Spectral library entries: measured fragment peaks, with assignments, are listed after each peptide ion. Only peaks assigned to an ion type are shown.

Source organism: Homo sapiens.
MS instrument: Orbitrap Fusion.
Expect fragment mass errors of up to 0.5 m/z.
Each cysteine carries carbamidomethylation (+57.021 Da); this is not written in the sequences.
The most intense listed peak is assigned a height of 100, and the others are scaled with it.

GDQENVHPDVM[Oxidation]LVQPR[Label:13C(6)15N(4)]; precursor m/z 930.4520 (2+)
185.12 13 y1
282.15 21 y2
301.09 12 b3
410.18 19 y3
430.12 13 b4
509.21 13 y4
527.12 11 b5-NH3
544.18 13 b5
600.51 16 y10-H2O++
609.23 23 y10++
615.32 9 a6
622.47 11 y5
626.21 17 b6-NH3
643.23 24 b6
644.18 12 b6 M+1
752.33 36 a7 or y6-NH3
762.39 10 b7-H2O
763.35 18 b7-NH3
780.30 59 b7
781.29 30 b7 M+1
844.57 13 y14++
868.47 12 y7
921.57 15 precursor-H2O++
1062.46 11 y9-H2O
1063.43 13 a10 or y9-NH3
1080.53 100 y9
1081.50 69 y9 M+1
1217.63 34 y10
1218.57 24 y10 M+1
Confidence: 99%